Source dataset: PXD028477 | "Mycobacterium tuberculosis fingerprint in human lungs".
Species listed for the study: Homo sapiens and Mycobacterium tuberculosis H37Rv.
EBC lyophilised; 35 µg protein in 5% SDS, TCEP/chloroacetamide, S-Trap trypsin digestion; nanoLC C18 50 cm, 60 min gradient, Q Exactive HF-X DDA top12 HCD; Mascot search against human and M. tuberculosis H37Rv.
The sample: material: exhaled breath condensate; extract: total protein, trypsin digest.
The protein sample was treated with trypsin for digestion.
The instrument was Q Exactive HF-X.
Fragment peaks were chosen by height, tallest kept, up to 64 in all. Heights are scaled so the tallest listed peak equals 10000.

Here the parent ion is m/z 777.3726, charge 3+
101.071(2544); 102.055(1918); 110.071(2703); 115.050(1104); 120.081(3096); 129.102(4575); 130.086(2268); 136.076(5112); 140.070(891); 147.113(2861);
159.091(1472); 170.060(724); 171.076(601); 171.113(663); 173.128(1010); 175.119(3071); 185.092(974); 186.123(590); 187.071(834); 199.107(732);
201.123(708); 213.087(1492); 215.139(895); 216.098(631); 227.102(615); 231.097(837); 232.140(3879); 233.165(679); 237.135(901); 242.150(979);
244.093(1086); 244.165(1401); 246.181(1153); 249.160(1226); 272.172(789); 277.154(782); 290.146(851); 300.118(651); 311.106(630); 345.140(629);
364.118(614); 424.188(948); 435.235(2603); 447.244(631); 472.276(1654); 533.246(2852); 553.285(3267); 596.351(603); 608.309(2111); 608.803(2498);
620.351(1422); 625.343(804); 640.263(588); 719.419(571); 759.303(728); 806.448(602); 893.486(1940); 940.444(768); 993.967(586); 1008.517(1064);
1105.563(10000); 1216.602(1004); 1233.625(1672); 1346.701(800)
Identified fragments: 101.071 is immonium Q, 102.055 is immonium E, 115.050 is b2, 136.076 is immonium Y, 175.119 is y1, 185.092 is int(PD-CO), 187.071 is int(GE), 213.087 is int(PD), 216.098 is a3, 231.097 is int(ET), 242.150 is int(IQ), 244.093 is b3, 249.160 is int(YL-CO), 277.154 is int(YL), 300.118 is int(PDS), 311.106 is int(M[Oxidation]Y), 345.140 is b4, 364.118 is int(SEM[Oxidation]), 424.188 is int(M[Oxidation]YL), 435.235 is y3, 447.244 is y7 2+, 553.285 is y9 2+, 608.309 is y10-H2O 2+, 608.803 is y10-NH3 2+, 620.351 is y4, 719.419 is y5, 806.448 is y6, 893.486 is y7, 1008.517 is y8, 1105.563 is y9, 1216.602 is y10-NH3, 1233.625 is y10, 1346.701 is y11
Proposed peptide: GGETSEM[Oxidation]YLIQPDSSVK[Carbamidomethyl]PYR
Assignment confidence: 90%
PTMs: oxidation on M7 and carbamidomethylation on K17 | Elemental formula: C100H156N26O36S | Calculated monoisotopic mass: 2329.0896 Da | Explained intensity: 57% | Backbone bonds with an ion: 13 of 19 | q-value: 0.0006 | Measured neutral mass: 2329.096 Da | Order not fixed by the main ion series: S5-L9, P18-Y19